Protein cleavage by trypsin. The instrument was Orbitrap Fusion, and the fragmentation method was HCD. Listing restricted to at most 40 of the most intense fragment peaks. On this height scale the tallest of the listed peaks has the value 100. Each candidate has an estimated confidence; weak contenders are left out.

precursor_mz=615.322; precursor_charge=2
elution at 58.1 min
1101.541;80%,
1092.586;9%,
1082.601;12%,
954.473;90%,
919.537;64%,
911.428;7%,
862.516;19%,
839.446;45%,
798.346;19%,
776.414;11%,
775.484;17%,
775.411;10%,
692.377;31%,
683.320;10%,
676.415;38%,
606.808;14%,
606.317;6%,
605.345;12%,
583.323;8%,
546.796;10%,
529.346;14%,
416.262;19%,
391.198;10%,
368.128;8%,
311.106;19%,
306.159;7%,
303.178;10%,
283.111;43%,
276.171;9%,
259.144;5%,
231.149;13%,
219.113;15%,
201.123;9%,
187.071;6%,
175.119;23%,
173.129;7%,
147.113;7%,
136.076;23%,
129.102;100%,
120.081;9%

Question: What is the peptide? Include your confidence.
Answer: KFDFSSVLMR (0.99)

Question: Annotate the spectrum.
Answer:
y1+ 175.119
y2+ 306.159
y5+ 605.345
y5++ 303.178
y6+ 692.377
y7+ 839.446
y8+ 954.473
y9+ 1101.541
b2+ 276.171
b3+ 391.198
b2-NH3+ 259.144
precursor-H2O++ 606.317
precursor-NH3++ 606.808
F immonium 120.081